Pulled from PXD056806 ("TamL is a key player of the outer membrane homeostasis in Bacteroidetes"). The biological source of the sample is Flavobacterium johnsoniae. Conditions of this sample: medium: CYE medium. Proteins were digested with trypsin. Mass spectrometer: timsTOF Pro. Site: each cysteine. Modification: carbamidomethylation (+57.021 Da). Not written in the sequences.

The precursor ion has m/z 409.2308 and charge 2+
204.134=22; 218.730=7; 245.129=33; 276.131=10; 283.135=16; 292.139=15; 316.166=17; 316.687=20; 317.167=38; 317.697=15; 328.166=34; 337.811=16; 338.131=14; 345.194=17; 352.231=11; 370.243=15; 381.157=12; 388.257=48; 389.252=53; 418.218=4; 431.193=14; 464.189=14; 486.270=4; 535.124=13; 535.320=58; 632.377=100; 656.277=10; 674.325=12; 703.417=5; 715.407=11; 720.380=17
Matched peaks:
204.13,y2 +GK
388.26,y4 +AI
535.32,y5 +F
632.38,y6 +P
316.69,y6²⁺
703.42,y7 +A
283.14,b3 +NAP
370.24,y4-H2O
316.17,int. APF
486.27,int. PFAIG
Sequence: NAPFAIGK, probability 99%
Mods: none
Molecular formula: C38H60N10O10
Monoisotopic mass: 816.4494 Da
Matched intensity: 45%
Backbone bonds with an ion: 5 of 7
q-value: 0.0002
Taxon: Flavobacterium johnsoniae
Residues the ladder does not order: A5-I6, G7-K8